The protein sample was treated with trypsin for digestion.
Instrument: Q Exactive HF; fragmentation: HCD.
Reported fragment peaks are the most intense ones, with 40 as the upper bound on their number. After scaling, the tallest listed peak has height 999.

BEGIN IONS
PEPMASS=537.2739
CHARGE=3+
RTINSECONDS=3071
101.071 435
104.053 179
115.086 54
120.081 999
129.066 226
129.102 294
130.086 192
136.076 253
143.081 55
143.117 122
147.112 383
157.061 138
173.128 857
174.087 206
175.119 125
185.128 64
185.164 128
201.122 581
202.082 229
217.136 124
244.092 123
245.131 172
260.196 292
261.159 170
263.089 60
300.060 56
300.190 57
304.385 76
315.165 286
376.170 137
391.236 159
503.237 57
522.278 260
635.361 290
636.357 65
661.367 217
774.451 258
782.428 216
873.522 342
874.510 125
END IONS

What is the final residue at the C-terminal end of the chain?
That is lysine (K).

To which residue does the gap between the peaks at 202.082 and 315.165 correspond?
With a residue mass of 113.084, leucine or isoleucine (L/I) matches the gap of 113.083.

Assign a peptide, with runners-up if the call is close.
NSLAADQQFLMMLK, 99%

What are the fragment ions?
Q immonium	101.071
M immonium	104.053
internal AA-CO	115.086
F immonium	120.081
y_1-H2O	129.102
y_1-NH3	130.086
internal AA	143.081
y_1	147.112
internal SL-CO	173.128
a_2	174.087
internal LA	185.128
internal SL	201.122
b_2	202.082
internal LM-CO	217.136
internal DQ	244.092
internal LM	245.131
y_2	260.196
internal FL	261.159
internal MM	263.089
b_3	315.165
internal LMM	376.170
y_3	391.236
y_4	522.278
y_5	635.361
y_6	782.428